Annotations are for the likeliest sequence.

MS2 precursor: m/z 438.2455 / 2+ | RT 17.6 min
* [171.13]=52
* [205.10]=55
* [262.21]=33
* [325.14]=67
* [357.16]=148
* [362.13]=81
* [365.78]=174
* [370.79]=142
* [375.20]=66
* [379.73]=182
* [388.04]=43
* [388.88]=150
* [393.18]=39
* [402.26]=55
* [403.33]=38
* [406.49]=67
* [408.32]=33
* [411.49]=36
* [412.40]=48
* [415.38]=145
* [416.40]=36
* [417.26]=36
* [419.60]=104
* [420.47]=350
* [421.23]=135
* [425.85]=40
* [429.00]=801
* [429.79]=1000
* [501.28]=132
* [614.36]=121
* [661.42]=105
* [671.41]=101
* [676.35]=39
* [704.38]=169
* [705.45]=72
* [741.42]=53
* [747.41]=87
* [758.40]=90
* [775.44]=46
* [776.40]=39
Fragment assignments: y2 = 205.10 | y3 = 262.21 | y4 = 375.20 | y7 = 747.41 | b4 = 501.28 | b5 = 614.36 | b6 = 671.41 | b7 = 758.40 | b7(2+) = 379.73 | y4-H2O = 357.16 | b7-NH3 = 741.42 | precursor-H2O(2+) = 429.00
Peptide: KKEDIGSV
Conf.: 99%
Explained intensity: 36%
Cleavages seen: 5 of 7
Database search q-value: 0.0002
Taxon: Haloferax volcanii
Precursor neutral mass: 874.476 Da
Residues the ladder does not order: K2-D4

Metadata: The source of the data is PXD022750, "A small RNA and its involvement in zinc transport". organism=Haloferax volcanii. Sample conditions: strain: H66; genotype: wild type; material: cells; extract: cytosolic fraction; medium: Hv-Ca medium with uracil; time: exponential phase (OD650 0.6-0.74). Protein cleavage by trypsin. The instrument was LTQ Orbitrap Velos, and the fragmentation method was CID. The fragment scans are low resolution (about ±0.5 m/z).